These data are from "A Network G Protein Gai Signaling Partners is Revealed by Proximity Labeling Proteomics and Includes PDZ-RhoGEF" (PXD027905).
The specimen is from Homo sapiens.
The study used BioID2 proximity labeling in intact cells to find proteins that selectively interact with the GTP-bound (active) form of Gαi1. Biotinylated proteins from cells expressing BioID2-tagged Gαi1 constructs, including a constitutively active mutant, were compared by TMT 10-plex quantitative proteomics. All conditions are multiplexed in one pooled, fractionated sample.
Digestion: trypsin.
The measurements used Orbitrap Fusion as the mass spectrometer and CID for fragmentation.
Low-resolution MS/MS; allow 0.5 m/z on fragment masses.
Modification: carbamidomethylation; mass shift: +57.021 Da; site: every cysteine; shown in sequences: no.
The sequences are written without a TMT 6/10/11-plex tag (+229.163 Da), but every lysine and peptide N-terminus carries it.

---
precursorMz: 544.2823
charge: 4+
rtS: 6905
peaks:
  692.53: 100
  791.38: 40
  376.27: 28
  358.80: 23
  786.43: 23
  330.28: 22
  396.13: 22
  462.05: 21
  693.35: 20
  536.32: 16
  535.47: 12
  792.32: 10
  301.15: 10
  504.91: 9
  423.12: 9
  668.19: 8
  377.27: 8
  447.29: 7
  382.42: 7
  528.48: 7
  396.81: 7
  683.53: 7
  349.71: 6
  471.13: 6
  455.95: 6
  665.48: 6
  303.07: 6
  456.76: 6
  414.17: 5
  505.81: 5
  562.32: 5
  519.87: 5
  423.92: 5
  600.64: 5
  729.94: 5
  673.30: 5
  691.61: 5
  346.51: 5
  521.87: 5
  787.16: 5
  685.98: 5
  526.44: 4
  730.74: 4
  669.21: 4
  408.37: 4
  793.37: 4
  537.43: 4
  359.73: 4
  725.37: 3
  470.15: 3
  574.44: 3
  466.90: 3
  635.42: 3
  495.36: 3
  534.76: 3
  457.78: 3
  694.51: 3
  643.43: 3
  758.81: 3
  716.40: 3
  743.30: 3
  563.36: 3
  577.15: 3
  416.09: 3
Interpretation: M(ox)DAEVPDVNIEGPDAK
Probability correct: 99%
Chemical formula: C87[13C]8H154N20[15N]2O33S | Calculated monoisotopic mass: 2173.0978 Da | Precursor mass error: +1.0 ppm | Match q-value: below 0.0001 | Source protein: Neuroblast differentiation-associated protein AHNAK (AHNAK, Q09666) | Observed mass: 2173.100 Da
Peak labels:
692.53 → y11++
791.38 → b5+
376.27 → y1+
358.80 → y5++
330.28 → y4++
792.32 → b5+ 13C
447.29 → y2+
562.32 → y3+
716.40 → y5+